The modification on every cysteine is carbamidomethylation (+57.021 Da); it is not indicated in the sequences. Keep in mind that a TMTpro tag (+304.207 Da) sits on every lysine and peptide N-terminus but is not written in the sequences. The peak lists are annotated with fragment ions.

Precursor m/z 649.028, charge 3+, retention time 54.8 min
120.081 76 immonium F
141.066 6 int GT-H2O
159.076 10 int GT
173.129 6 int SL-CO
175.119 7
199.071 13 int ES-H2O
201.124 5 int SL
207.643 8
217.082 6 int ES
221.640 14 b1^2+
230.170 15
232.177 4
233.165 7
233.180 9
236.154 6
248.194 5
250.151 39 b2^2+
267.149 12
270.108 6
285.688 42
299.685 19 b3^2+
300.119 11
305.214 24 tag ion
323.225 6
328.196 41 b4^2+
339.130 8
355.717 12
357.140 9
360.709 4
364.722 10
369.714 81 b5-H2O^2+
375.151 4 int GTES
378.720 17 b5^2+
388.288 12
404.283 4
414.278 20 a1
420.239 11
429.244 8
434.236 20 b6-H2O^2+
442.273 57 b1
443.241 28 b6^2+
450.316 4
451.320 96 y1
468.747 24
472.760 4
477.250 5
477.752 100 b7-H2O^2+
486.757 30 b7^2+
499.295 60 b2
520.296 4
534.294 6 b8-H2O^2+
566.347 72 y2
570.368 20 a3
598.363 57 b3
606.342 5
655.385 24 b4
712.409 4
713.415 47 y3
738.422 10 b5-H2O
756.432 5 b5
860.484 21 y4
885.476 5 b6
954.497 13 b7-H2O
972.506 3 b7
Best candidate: HGVGTESLFFDK (prob. 99%)
Theoretical neutral mass: 1944.0602 Da | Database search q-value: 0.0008 | Precursor neutral mass: 1944.062 Da

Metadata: Organism of origin: Rattus norvegicus. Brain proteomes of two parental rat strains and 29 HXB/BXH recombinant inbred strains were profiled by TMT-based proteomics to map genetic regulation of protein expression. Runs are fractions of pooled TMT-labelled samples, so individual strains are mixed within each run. Sample conditions: material: whole brain. enzyme=trypsin. Instrument and fragmentation method: Orbitrap Fusion, HCD.